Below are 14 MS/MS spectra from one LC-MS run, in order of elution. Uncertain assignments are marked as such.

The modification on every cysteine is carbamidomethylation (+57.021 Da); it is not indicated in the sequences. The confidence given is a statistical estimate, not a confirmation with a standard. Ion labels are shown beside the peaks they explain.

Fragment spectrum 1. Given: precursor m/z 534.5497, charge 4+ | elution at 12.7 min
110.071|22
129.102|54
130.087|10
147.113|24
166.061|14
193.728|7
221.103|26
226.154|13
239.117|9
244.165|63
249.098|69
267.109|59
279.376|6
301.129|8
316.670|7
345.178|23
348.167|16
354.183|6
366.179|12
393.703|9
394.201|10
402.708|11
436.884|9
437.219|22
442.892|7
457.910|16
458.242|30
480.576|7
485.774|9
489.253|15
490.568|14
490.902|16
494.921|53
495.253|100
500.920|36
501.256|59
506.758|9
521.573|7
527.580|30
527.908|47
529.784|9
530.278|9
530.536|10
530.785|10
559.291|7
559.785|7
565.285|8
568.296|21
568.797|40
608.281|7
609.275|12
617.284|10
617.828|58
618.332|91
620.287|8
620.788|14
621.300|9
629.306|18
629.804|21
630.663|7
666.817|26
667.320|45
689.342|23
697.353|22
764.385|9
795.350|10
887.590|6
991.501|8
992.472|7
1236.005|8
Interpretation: unassigned
Precursor neutral mass: 2134.170 Da

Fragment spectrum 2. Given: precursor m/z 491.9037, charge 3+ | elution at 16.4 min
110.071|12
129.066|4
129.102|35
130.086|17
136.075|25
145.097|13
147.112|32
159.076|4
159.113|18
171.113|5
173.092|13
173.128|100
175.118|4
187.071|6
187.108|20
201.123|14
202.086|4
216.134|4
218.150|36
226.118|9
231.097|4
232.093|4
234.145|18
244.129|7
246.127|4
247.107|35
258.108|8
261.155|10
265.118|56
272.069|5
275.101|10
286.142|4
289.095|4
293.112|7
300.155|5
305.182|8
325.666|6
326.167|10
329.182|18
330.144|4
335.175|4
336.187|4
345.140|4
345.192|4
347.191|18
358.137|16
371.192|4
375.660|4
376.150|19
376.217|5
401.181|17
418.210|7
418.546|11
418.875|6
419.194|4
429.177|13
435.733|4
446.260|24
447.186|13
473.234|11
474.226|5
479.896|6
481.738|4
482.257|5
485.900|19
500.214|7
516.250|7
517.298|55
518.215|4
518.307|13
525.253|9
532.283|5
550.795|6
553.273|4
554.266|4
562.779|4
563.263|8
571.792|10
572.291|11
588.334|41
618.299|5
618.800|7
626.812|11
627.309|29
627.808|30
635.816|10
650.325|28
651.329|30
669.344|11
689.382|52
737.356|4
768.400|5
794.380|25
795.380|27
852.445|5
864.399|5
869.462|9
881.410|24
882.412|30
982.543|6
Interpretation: not identified
Precursor neutral mass: 1472.689 Da
A peptide near this m/z would explain some peaks: VSGSPSSGFR, 2+, precursor 490.74. Ions: 175.118: y1 | 187.108: b2 | 244.129: b3 | 553.273: y5 | 650.325: y6 | 737.356: y7 | 794.380: y8 | 881.410: y9

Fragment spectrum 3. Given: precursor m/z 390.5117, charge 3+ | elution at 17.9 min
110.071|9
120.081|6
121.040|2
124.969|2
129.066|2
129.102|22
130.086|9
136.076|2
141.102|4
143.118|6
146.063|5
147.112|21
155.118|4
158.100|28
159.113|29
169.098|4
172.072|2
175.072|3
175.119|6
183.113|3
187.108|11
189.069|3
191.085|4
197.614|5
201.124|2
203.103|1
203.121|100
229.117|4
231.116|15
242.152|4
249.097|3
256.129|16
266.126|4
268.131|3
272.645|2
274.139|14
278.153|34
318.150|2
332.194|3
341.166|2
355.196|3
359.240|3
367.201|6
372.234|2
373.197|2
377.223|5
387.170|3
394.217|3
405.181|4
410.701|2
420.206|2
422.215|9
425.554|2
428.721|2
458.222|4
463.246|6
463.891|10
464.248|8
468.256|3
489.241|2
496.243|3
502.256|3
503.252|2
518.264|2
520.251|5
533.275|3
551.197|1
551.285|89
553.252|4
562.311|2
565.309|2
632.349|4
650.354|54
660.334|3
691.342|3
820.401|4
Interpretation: unassigned
Precursor neutral mass: 1168.513 Da
A peptide near this m/z would explain some peaks: MVSSVMK, 2+, precursor 391.20. Ions: 147.112: y1 | 231.116: b2 | 278.153: y2 | 318.150: b3 | 377.223: y3 | 405.181: b4 | 551.285: y5 | 650.354: y6

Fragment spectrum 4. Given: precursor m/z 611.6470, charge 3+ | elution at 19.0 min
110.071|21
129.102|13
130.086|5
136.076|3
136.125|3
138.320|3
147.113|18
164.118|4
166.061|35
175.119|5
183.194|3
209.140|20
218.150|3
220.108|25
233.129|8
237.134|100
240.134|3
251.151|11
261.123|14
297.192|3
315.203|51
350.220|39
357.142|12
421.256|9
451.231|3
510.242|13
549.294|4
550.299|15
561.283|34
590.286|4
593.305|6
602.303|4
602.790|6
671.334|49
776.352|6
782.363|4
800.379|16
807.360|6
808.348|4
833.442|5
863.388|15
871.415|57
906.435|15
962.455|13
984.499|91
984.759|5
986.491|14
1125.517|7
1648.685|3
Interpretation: none found
Precursor neutral mass: 1831.919 Da
A peptide near this m/z would explain some peaks: VHLAEPSGDPAK, 2+, precursor 610.82. Ions: 147.113: y1 | 218.150: y2 | 237.134: b2 | 315.203: y3 | 350.220: b3 | 421.256: b4 | 550.299: b5 | 671.334: y7 | 800.379: y8 | 871.415: y9 | 906.435: b9 | 984.499: y10

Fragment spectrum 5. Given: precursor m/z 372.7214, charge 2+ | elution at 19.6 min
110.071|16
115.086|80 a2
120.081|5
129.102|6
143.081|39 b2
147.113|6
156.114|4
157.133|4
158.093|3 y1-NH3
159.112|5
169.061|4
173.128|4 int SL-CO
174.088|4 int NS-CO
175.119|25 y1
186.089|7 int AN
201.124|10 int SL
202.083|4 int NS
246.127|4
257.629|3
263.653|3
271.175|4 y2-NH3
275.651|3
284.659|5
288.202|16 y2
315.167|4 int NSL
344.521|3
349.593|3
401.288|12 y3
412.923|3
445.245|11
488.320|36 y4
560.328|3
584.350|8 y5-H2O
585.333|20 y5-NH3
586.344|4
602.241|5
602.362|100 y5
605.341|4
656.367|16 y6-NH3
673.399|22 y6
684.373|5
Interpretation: AANSLLR
Confidence in the match: fairly confident, 95%
Mods: none; Formula: C31H57N11O10; Bond coverage: 6 of 6; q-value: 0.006; Precursor neutral mass: 743.428 Da

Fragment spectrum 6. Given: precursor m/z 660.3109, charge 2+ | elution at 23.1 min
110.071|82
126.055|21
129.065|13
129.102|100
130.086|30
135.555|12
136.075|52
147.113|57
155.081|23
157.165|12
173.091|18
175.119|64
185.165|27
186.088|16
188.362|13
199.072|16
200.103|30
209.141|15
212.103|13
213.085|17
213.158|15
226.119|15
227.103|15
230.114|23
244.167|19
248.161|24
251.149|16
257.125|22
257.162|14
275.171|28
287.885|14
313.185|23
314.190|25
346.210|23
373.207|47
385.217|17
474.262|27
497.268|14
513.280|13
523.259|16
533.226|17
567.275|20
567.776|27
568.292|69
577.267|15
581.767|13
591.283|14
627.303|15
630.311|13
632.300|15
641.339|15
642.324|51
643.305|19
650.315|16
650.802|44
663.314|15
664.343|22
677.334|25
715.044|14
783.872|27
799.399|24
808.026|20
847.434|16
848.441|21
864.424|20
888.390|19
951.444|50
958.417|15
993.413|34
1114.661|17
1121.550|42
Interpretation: not identified
Precursor neutral mass: 1318.607 Da

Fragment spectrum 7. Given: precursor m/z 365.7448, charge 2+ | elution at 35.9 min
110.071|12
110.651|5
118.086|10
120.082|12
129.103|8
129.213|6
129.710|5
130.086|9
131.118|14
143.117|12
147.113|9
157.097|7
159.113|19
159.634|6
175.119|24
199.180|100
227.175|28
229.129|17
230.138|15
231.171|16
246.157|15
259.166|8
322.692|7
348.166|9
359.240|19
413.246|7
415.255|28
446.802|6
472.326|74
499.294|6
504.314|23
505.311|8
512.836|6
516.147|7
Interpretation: unassigned
Precursor neutral mass: 729.475 Da

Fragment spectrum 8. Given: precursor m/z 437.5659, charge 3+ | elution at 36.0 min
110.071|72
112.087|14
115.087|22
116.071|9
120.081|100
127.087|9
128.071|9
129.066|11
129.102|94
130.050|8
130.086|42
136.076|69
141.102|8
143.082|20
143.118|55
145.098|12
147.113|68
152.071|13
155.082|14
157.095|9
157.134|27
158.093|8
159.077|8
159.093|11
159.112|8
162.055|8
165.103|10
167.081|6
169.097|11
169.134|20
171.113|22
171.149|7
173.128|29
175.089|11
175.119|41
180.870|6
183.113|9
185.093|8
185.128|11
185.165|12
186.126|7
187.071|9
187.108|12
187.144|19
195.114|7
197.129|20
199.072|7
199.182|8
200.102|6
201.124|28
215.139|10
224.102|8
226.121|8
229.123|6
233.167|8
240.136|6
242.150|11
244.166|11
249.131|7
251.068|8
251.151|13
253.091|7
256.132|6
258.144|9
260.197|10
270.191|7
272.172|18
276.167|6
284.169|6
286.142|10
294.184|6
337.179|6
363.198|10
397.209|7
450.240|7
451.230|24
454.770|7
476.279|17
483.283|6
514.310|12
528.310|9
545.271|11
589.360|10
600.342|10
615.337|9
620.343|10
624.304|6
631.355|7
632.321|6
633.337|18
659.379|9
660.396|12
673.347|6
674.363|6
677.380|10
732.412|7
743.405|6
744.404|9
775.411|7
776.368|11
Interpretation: no peptide assigned
Precursor neutral mass: 1309.676 Da

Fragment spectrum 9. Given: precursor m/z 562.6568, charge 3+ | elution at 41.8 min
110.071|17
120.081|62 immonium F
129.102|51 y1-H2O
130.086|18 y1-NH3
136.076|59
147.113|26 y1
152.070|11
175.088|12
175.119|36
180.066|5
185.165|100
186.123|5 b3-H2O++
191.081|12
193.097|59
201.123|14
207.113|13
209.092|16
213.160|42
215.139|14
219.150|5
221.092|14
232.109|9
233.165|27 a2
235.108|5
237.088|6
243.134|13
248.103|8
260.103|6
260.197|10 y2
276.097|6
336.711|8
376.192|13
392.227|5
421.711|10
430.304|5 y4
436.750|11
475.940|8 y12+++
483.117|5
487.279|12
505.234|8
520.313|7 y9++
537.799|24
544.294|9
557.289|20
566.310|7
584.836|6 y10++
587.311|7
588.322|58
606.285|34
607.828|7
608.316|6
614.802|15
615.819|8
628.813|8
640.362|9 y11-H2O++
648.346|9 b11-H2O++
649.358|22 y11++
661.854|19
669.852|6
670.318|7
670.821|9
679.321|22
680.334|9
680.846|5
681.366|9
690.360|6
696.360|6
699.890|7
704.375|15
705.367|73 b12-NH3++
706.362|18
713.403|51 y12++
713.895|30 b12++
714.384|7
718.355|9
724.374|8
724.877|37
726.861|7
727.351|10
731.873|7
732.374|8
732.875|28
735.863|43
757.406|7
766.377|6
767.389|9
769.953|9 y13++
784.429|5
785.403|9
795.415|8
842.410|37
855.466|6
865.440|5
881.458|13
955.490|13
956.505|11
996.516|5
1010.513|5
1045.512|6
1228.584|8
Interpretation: FLKEEPQRLDGLLK
Confidence in the match: confident, 99%
Mods: none; Formula: C77H128N20O22; Bond coverage: 8 of 13; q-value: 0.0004; Precursor neutral mass: 1684.949 Da

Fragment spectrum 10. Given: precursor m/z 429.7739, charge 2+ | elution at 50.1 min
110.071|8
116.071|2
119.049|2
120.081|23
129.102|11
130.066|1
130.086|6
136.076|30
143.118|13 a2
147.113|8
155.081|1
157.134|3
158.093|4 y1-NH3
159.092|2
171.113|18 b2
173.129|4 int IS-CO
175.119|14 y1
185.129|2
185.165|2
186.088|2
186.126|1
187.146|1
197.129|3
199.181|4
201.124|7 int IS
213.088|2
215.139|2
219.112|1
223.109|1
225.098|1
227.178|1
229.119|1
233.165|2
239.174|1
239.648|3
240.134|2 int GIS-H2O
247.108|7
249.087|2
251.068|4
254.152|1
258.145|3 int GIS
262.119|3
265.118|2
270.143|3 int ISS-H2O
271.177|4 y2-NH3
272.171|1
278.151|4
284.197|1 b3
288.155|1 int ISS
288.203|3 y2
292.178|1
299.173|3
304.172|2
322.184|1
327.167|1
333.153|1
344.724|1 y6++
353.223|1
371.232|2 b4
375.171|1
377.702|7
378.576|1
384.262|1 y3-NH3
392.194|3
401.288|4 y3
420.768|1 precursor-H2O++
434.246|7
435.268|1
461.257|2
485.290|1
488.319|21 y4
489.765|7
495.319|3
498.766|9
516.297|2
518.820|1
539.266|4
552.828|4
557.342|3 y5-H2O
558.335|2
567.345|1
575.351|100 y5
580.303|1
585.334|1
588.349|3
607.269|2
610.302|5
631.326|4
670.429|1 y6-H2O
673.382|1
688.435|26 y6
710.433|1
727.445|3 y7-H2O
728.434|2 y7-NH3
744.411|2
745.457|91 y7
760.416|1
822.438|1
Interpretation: LGISSLIR
Confidence in the match: fairly confident, 95%
Mods: none; Formula: C38H71N11O11; Bond coverage: 7 of 7; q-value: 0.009; Precursor neutral mass: 857.533 Da

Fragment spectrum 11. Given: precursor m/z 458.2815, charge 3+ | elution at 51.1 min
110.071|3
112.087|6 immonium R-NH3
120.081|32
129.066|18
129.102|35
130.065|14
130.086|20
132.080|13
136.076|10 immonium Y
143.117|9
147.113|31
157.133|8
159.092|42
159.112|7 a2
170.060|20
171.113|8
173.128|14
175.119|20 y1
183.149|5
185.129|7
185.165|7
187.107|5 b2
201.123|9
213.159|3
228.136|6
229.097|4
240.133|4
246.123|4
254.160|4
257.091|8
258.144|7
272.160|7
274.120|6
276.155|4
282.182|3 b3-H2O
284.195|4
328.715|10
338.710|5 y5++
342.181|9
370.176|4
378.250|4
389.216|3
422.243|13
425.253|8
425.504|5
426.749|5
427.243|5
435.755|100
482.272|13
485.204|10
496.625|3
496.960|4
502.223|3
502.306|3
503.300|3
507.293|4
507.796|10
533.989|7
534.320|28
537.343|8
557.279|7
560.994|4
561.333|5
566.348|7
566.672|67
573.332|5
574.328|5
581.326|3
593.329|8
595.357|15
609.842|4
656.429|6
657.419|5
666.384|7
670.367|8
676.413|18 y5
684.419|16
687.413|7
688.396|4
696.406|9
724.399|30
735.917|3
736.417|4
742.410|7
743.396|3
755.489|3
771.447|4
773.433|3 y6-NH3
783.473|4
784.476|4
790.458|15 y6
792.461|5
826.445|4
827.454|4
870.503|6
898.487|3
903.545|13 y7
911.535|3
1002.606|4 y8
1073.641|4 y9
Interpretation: VSLAVLNPYIKR
Confidence in the match: fairly confident, 90%
Mods: none; Formula: C64H109N17O16; Bond coverage: 7 of 11; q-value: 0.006; Source protein: ATP synthase peripheral stalk subunit OSCP, mitochondrial (Atp5po, Q9DB20); Protein's organism: Mus musculus; Precursor neutral mass: 1371.823 Da

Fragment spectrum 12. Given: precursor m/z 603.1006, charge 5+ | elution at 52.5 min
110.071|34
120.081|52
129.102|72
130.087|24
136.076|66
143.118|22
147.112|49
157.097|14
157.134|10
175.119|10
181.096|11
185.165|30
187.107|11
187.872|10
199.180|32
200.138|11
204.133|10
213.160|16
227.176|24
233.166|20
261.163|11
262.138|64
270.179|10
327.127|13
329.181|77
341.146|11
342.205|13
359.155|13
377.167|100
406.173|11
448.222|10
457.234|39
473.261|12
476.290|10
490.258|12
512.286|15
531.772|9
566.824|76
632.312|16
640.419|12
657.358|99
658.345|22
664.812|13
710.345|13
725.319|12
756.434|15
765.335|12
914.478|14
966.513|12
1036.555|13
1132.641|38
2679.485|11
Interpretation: no peptide assigned
Precursor neutral mass: 3010.467 Da

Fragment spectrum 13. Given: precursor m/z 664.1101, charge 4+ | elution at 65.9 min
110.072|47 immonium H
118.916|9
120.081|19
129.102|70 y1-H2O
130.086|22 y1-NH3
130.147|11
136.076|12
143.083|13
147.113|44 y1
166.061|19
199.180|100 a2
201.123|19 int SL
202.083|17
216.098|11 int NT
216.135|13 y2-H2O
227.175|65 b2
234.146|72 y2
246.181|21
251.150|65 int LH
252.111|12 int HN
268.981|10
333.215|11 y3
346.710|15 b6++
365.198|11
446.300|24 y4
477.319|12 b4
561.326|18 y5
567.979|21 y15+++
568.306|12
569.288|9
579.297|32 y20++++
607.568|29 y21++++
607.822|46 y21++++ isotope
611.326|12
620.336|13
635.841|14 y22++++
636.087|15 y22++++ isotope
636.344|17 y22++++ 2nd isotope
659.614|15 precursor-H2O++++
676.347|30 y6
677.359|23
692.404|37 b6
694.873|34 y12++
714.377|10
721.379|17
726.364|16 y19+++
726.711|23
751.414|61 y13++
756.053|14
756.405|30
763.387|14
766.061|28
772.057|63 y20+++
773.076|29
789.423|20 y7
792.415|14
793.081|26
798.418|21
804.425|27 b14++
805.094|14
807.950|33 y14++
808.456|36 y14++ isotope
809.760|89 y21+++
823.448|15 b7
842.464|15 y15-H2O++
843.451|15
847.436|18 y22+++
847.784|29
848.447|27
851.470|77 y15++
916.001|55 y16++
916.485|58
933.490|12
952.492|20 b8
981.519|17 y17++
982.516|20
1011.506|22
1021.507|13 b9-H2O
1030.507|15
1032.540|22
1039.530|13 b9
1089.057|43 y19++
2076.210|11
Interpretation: IILHNTMESLLERGEKLDDLVSK
Confidence in the match: confident, 99%
Mods: none; Formula: C115H197N31O38S; Bond coverage: 18 of 22; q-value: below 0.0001; Precursor neutral mass: 2652.411 Da

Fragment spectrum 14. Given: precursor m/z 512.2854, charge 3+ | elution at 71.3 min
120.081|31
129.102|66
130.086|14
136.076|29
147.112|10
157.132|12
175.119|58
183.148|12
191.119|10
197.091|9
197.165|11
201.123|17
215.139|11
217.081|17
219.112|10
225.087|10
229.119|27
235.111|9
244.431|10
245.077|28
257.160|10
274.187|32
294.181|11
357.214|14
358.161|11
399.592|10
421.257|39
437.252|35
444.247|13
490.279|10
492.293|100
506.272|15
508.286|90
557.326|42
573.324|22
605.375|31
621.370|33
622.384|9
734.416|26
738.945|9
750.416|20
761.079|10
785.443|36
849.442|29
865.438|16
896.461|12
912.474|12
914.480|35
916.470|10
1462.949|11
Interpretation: unassigned
Precursor neutral mass: 1533.834 Da

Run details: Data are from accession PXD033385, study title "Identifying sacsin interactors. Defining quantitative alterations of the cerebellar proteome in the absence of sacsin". Organisms in this study: Homo sapiens and Mus musculus. Sample conditions: strain: C57BL/6; material: cerebellum; genotype: Sacs knockout; extract: whole tissue lysate (8 M urea); method: Orbitrap Exploris 480. Protease for the digest: trypsin. Tandem mass spectra were obtained by HCD.